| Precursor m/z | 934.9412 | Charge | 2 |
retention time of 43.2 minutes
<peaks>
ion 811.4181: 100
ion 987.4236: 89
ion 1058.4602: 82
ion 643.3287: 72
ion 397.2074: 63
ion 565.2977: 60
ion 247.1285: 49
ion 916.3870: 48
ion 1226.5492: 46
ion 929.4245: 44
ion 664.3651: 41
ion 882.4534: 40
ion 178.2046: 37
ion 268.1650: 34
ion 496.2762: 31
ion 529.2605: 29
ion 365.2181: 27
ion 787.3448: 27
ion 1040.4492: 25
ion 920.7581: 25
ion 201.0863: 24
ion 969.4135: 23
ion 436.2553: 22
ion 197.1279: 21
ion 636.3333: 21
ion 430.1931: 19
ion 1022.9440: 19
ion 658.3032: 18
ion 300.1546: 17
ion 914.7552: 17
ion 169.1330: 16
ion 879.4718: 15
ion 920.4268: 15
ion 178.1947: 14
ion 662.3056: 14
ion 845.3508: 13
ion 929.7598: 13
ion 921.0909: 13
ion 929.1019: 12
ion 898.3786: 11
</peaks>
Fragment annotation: 169.13 is int(PV-CO); 197.13 is int(PV); 201.09 is int(AE); 247.13 is y2; 268.17 is int(APV); 300.15 is int(AEV); 365.22 is int(PAPV); 397.21 is int(PVAE); 430.19 is b5; 436.26 is int(PAPVA); 496.28 is int(PVAEV); 529.26 is b6; 565.30 is int(PAPVAE); 643.33 is y6; 658.30 is b7; 787.34 is b8; 811.42 is y8; 882.45 is y9; 898.38 is b9-H2O; 916.39 is b9; 969.41 is b10-H2O; 987.42 is b10; 1040.45 is b11-H2O; 1058.46 is b11; 1226.55 is b13
Peptide: AASAEVEEEAAPAPVAEVE [99%]
Molecular formula: C79H125N19O33
Calculated monoisotopic mass: 1867.8687 Da
Precursor error: -0.5 ppm
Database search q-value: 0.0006
Residues the ladder does not order: A1-E5, P12-A13, P14-E17, V18-E19

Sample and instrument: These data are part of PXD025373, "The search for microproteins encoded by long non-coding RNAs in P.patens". The sample derives from Physcomitrium patens. Experimental condition: material: gametophore; extract: endogenous peptides. A protease was not used on the sample before the peptides were measured. Measured on Q Exactive HF (HCD).